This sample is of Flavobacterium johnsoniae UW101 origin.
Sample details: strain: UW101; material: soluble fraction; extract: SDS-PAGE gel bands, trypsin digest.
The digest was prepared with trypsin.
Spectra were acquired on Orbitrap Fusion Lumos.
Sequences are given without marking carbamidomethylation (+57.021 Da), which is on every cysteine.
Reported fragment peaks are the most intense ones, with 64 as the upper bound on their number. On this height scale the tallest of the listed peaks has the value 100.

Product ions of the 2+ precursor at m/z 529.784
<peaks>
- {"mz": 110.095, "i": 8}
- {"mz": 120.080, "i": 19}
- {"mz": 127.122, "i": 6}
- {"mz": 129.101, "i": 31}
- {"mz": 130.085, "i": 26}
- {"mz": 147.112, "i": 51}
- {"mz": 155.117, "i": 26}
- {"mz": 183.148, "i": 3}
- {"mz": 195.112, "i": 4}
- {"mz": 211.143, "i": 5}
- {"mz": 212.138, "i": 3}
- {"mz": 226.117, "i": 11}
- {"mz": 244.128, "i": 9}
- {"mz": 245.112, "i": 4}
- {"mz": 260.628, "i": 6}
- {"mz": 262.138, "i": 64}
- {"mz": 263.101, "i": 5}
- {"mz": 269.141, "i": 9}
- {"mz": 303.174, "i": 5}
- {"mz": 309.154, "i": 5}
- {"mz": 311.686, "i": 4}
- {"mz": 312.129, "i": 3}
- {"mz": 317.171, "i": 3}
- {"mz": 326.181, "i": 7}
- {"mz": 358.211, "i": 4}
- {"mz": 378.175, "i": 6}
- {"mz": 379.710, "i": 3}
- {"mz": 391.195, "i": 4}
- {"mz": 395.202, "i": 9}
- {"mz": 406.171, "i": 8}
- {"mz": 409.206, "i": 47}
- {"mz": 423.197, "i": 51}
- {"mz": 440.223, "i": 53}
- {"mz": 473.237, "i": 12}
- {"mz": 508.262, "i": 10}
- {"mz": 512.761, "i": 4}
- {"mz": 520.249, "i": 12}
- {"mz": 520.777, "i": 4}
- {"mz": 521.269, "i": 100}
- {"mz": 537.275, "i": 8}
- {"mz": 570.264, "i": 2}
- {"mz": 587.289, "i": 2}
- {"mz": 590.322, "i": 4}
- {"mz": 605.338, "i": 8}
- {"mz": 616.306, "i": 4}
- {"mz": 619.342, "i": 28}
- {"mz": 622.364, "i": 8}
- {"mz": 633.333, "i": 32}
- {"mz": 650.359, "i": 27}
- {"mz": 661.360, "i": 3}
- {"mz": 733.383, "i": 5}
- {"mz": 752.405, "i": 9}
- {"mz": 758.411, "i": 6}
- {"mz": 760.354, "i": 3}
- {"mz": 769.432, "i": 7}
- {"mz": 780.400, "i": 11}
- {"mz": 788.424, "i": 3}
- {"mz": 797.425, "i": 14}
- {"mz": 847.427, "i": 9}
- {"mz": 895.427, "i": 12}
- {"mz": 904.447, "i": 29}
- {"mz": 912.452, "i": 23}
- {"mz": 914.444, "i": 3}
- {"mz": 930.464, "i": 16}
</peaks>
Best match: (+26)-KGNNPLFDK
Match probability: 90%
Calculated monoisotopic mass: 1057.5556 Da
Explained intensity: 85%
Protein match: Multifunctional fusion protein (secDF, A5FHP4)
Species: Flavobacterium johnsoniae
Order not fixed by the main ion series: none
Peak annotations: p-NH3++ = 521.269; y2 = 262.138; b4 = 440.223; y1 = 147.112; b4-NH3 = 423.197; y3 = 409.206; b6-NH3 = 633.333; y1-H2O = 129.101; y8 = 904.447; y5 = 619.342; b6 = 650.359; b1 = 155.117; y1-NH3 = 130.085; b8 = 912.452; Imm-F = 120.080; b7 = 797.425; internal PLFD = 473.237; b8-NH3 = 895.427; b5-NH3 = 520.249; b7-NH3 = 780.400; b5++ = 269.141; y2-H2O = 244.128; y7 = 847.427; b5 = 537.275; a6 = 622.364; b3 = 326.181; a7 = 769.432; b5-NH3++ = 260.628; a1 = 127.122; internal PL = 211.143; internal FD = 263.101; b3-NH3 = 309.154; y6 = 733.383; internal PLF = 358.211; p-H2O++ = 520.777; y2-NH3 = 245.112; b2-NH3 = 195.112; y3-H2O = 391.195; internal PL-CO = 183.148; b6-NH3++ = 317.171; b2 = 212.138